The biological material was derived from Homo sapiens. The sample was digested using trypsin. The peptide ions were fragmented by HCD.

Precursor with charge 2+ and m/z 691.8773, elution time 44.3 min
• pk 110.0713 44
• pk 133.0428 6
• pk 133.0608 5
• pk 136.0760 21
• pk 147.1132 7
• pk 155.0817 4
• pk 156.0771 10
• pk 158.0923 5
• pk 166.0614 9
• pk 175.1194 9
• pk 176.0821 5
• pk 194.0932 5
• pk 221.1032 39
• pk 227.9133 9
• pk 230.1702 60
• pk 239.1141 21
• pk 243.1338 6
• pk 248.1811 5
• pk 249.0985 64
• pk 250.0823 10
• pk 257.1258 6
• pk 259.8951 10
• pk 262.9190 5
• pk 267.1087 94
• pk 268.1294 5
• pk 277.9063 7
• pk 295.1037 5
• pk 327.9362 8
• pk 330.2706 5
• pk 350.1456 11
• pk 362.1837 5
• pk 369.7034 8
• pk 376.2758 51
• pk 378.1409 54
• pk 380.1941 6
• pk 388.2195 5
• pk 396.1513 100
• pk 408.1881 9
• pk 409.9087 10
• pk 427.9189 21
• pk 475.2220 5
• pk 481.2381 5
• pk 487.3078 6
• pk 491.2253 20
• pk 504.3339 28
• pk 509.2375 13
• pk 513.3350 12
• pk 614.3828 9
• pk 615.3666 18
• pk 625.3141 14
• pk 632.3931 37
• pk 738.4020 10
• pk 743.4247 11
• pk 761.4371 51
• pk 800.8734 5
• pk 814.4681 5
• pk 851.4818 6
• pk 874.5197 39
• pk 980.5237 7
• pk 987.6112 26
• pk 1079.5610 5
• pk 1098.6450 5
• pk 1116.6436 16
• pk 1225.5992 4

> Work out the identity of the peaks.
- 376.2758: y1 +K[TMT6plex]
- 504.3339: y2 +Q
- 632.3931: y3 +Q
- 761.4371: y4 +E
- 874.5197: y5 +L
- 987.6112: y6 +L
- 1116.6436: y7 +E
- 267.1087: b2 +EH
- 396.1513: b3 +E
- 509.2375: b4 +L
- 487.3078: y2-17
- 614.3828: y3-18
- 615.3666: y3-17
- 743.4247: y4-18
- 1098.6450: y7-18
- 249.0985: b2-18
- 378.1409: b3-18
- 491.2253: b4-18
- 239.1141: a2
- 481.2381: a4
- 243.1338: internal-EL
- 257.1258: internal-QQ
- 362.1837: internal-HEL-18
- 380.1941: internal-HEL
- 110.0713: imm H
- 230.1702: tag ion

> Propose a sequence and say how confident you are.
EHELLEQQK[TMT6plex]
Confidence: confident

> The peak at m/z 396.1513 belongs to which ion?
m/z: 396.1513 | Ion: b3 | Description: the first 3 residues (EHE), charge 1+

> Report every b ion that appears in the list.
b2, b3 and b4.